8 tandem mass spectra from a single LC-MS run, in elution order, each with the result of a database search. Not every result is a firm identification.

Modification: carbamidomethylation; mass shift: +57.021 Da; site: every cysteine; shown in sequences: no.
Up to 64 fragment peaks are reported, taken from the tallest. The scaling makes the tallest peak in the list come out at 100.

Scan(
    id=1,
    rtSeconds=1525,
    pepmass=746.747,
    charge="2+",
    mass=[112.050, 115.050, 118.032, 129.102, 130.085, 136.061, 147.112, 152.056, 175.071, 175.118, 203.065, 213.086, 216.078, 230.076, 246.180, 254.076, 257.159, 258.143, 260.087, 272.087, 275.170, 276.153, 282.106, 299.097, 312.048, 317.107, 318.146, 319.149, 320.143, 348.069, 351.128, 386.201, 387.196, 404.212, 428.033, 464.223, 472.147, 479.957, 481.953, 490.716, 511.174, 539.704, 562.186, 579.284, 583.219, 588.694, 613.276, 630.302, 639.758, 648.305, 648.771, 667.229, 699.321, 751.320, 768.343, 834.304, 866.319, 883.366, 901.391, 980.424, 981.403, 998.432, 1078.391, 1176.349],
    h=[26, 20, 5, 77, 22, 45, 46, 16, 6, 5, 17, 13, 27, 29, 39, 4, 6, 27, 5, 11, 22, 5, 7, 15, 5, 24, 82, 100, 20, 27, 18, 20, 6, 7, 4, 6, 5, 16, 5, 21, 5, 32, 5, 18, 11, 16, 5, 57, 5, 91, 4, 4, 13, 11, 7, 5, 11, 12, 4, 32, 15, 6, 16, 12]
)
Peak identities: 115.05 b2, 129.10 y1-H2O, 130.09 y1-NH3, 147.11 y1, 230.08 b3, 257.16 y2-H2O, 258.14 y2-NH3, 260.09 GDS internal, 275.17 y2, 299.10 b4-H2O, 317.11 b4, 386.20 y3-H2O, 404.21 y3, 511.17 b6-H2O, 539.70 y9-H3PO4(2+), 583.22 y10-H3PO4(2+), 588.69 y9(2+), 613.28 y5-NH3, 630.30 y5, 699.32 y6-H3PO4, 866.32 y7-H3PO4
First choice: GGDSPDS(ph)S(ph)PEEQK - 0.95
Explained intensity: 37%

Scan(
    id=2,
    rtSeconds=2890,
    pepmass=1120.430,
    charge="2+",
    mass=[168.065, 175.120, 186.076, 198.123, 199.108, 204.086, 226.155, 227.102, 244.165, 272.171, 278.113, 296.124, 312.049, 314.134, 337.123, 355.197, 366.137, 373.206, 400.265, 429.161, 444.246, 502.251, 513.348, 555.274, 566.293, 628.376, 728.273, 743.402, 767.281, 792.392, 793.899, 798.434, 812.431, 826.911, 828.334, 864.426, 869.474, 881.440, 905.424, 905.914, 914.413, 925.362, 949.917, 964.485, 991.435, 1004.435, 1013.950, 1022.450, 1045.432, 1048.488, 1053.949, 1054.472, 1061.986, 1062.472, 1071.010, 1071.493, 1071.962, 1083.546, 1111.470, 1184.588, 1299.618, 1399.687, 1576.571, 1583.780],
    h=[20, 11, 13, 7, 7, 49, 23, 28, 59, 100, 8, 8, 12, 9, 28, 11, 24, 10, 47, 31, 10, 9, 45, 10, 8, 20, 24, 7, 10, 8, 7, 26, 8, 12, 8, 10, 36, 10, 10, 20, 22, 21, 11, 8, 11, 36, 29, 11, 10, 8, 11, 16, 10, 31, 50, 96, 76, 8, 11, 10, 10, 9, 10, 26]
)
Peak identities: 175.12 y1, 272.17 y2, 296.12 b3-H2O, 314.13 b3, 400.27 y3, 429.16 PESD internal, 513.35 y4, 628.38 y5, 728.27 b7-H2O, 743.40 y6, 812.43 y7-H3PO4
First choice: ESPESDTGSATTS(ph)S(ph)DDIKPR - 0.20; ESPESDTGS(ph)ATTSS(ph)DDIKPR - 0.10; ESPESDTGSAT(ph)TSS(ph)DDIKPR - 0.10; ESPES(ph)DTGSATTSS(ph)DDIKPR - 0.10
Same sequence; the site is what is uncertain.

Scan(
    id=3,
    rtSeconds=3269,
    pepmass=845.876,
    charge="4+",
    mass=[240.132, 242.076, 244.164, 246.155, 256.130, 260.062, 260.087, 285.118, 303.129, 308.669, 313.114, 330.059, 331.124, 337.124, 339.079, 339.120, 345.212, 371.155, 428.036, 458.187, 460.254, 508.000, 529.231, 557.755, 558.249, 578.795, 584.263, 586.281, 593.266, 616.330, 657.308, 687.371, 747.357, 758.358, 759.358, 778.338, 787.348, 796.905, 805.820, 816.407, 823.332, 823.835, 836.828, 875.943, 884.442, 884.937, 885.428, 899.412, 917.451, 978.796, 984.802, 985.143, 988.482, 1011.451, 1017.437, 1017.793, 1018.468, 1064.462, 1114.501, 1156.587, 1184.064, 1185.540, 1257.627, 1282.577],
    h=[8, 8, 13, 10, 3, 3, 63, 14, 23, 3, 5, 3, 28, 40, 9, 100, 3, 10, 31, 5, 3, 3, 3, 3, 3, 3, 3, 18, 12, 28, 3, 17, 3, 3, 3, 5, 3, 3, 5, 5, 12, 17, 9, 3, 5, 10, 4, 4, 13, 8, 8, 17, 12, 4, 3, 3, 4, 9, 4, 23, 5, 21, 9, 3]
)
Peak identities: 240.13 APA internal, 242.08 b3-H2O, 244.16 y2, 256.13 PAS internal, 260.09 b3, 303.13 a4, 308.67 y6(2+), 313.11 b4-H2O, 331.12 b4, 345.21 y3, 371.16 PASD internal, 458.19 PASDS internal, 578.80 y12(2+), 586.28 PASDSK internal, 616.33 y6, 687.37 y7, 816.41 y8, 884.44 y18-H3PO4(2+), 884.94 y18-H3PO4(2+) M+1, 917.45 y9, 988.48 y10, 1156.59 y12, 1184.06 y25-H3PO4(2+), 1257.63 y13
First choice: SDGAPASDSKPGSSEAAPS(ph)SKETPAATEAPSSTPK - 0.40; SDGAPASDSKPGSSEAAPSS(ph)KETPAATEAPSSTPK - 0.35; SDGAPASDSKPGSSEAAPSSKET(ph)PAATEAPSSTPK - 0.10
Same sequence; the site is what is uncertain.

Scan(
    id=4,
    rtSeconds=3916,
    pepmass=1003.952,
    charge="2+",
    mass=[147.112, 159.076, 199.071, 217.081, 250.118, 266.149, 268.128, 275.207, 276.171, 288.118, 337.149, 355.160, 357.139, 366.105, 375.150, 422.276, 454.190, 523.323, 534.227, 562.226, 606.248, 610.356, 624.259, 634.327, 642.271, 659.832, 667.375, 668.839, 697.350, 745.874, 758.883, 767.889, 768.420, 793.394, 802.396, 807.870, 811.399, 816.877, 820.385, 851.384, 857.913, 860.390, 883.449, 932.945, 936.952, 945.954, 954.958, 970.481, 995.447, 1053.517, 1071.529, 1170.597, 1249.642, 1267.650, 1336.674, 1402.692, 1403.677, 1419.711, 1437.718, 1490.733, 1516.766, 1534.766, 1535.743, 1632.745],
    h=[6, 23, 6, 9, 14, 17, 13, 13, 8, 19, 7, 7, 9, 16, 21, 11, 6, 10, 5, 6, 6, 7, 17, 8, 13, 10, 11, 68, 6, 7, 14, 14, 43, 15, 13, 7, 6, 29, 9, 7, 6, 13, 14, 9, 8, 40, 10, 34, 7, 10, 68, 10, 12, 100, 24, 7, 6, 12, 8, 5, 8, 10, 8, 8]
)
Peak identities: 147.11 y1, 159.08 b2, 199.07 ES-H2O internal, 217.08 ES internal, 275.21 y2, 276.17 FK internal, 288.12 b3, 357.14 b4-H2O, 366.11 PTS(ph) internal, 375.15 b4, 422.28 y3, 454.19 b5-H2O, 523.32 y4, 562.23 PTS(ph)PV internal, 610.36 y5, 634.33 y12(2+), 642.27 b7-H3PO4, 667.38 y6, 668.84 y13-H3PO4(2+), 767.89 y15-H3PO4(2+), 768.42 y7, 807.87 y15-H2O(2+), 811.40 y16-H3PO4(2+), 816.88 y15(2+), 851.38 y16-H2O(2+), 860.39 y16(2+), 883.45 y8, 954.96 precursor-H3PO4(2+), 970.48 y9, 1053.52 y10-H2O, 1071.53 y10, 1170.60 y11, 1249.64 y12-H2O, 1267.65 y12, 1336.67 y13-H3PO4, 1437.72 y14-H3PO4, 1534.77 y15-H3PO4, 1632.75 y15
First choice: SAESPTS(ph)PVTSDTGSTFKK - 0.99
Explained intensity: 72%

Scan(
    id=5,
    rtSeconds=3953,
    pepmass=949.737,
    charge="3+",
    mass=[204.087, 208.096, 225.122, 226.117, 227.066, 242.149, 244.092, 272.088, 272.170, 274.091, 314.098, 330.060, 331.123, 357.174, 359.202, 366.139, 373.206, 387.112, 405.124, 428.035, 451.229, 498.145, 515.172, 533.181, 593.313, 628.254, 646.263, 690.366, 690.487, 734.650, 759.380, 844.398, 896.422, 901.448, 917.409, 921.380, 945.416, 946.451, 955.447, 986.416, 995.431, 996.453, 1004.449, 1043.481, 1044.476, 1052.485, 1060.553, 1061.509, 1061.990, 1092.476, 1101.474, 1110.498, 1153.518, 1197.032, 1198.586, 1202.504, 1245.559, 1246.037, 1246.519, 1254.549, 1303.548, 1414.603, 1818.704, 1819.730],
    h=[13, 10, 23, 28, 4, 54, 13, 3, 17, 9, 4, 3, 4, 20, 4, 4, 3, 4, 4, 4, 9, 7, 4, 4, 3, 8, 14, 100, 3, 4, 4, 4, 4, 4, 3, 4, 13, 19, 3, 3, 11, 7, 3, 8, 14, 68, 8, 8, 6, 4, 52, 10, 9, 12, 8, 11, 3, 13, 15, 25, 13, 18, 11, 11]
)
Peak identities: 225.12 b2-NH3, 242.15 b2, 244.09 QD internal, 272.17 y2, 331.12 QDS internal, 357.17 b3, 359.20 y3, 405.12 DSSD internal, 593.31 y5, 628.25 b6-H2O, 646.26 b6, 690.37 y6, 759.38 y7-H3PO4, 946.45 y18-H3PO4(2+), 986.42 y18-H2O(2+), 995.43 y18(2+), 1052.49 y20-H3PO4(2+), 1092.48 y20-H2O(2+), 1101.47 y20(2+), 1153.52 y22-H3PO4(2+), 1197.03 y23-H3PO4(2+), 1202.50 y22(2+), 1254.55 y24-H3PO4(2+)
First choice: LQDSSDPDTGSEEEGSSRLS(ph)PPHSPR - 0.75; LQDSSDPDTGSEEEGSS(ph)RLSPPHSPR - 0.05; LQDSSDPDTGSEEEGS(ph)SRLSPPHSPR - 0.05
Same sequence; the site is what is uncertain.

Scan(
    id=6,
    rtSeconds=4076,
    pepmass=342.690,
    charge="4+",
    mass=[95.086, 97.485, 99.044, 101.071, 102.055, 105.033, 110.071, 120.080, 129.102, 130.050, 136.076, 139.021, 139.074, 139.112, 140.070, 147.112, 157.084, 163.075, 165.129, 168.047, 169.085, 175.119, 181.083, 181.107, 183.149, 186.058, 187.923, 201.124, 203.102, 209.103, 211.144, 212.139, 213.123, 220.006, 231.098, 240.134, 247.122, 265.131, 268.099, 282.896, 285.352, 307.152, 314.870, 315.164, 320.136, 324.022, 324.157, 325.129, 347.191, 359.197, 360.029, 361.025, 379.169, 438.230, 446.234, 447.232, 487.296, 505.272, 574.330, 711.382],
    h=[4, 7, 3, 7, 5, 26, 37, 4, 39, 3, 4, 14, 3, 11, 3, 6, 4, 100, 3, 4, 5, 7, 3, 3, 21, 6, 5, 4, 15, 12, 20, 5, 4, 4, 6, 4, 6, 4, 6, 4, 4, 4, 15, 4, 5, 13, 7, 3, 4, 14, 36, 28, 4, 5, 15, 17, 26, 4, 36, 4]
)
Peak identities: 101.07 Q immonium, 102.06 E immonium, 110.07 H immonium, 129.10 y1-H2O, 147.11 y1, 212.14 b2-H2O, 213.12 b2-NH3, 347.19 y6-H2O(2+), 359.20 b3, 447.23 y8-NH3(2+), 487.30 y4, 505.27 y9(2+), 574.33 y5, 711.38 y6
First choice: KTEVQAHSPSRK - 0.90
Explained intensity: 30%

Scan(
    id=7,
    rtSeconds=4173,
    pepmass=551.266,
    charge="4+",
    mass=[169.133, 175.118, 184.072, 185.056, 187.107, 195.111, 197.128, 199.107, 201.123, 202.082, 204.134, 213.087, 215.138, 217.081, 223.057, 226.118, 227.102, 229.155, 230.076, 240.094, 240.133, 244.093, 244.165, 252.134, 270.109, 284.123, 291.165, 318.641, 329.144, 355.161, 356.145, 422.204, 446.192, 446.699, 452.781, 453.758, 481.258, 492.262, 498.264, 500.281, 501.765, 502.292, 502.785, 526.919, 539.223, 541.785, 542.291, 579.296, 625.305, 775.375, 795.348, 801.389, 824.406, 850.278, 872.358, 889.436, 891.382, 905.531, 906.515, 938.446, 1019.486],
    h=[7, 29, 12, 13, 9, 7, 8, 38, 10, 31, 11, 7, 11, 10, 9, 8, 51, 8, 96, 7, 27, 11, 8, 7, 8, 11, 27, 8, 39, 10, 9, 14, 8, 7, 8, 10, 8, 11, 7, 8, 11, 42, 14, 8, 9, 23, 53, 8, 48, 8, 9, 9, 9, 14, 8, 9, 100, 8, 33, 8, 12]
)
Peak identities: 187.11 y2-NH3, 202.08 a2, 204.13 y2, 230.08 b2, 291.17 y3, 329.14 b3, 356.15 PEE internal, 422.20 y4, 446.19 y8(2+), 500.28 KDQK internal, 625.31 y16(3+), 795.35 b7-NH3, 824.41 y14(2+), 891.38 y8, 1019.49 y9
First choice: NDVPEEKDQKKPENEMSGK - 0.90
Explained intensity: 40%

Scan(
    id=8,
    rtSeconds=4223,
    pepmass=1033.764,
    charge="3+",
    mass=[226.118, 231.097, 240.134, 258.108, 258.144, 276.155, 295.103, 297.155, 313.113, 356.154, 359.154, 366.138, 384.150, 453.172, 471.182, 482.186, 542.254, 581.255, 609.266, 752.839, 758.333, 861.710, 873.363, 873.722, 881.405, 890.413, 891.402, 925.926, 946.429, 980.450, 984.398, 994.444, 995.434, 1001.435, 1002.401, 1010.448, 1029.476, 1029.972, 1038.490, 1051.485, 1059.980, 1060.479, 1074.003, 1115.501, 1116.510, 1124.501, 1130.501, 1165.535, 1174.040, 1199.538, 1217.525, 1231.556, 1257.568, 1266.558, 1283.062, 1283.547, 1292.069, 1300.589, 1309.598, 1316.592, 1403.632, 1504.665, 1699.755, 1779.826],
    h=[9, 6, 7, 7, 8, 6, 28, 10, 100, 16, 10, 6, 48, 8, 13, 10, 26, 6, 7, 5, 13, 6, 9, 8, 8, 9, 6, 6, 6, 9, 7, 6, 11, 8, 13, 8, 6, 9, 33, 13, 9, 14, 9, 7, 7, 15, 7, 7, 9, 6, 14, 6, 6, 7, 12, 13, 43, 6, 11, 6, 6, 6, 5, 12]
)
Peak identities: 231.10 ET internal, 258.14 y2-H2O, 276.16 y2, 295.10 b3-H2O, 313.11 b3, 356.15 a4, 366.14 b4-H2O, 384.15 b4, 453.17 b5-H2O, 471.18 b5, 542.25 y4, 609.27 y10(2+), 752.84 y13(2+), 758.33 y6, 873.36 y7, 881.41 y15(2+), 984.40 y8-H2O, 1001.44 y17-H2O(2+), 1002.40 y8, 1010.45 y17(2+), 1051.49 y18-NH3(2+), 1059.98 y18(2+), 1060.48 y18(2+) M+1, 1115.50 y19-H2O(2+), 1124.50 y19(2+), 1130.50 y9, 1165.54 y20-NH3(2+), 1174.04 y20(2+), 1217.53 y10, 1231.56 y21(2+), 1316.59 y11, 1403.63 y12, 1504.67 y13
First choice: (pyro)-QSNASS(ph)DVEVEEKETSVSKEDTDHEEK - 0.90; (pyro)-QSNAS(ph)SDVEVEEKETSVSKEDTDHEEK - 0.05
Same sequence; the site is what is uncertain.
Explained intensity: 60%
Source protein: PC4 and SFRS1-interacting protein (PSIP1, F6W6Z6)
Protein's organism: Macaca mulatta

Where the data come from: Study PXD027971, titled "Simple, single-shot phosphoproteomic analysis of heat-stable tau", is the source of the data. The study's record names Macaca mulatta and Rattus norvegicus. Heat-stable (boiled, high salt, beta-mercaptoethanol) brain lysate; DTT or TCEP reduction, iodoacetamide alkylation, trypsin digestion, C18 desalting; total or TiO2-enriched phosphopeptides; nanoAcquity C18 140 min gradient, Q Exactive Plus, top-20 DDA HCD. Conditions of this sample: material: dorsolateral prefrontal cortex; time: 19.5 years of age; age group: aged, low tau phosphorylation; extract: heat-stable fraction, TiO2 phosphopeptide enrichment. enzyme=trypsin.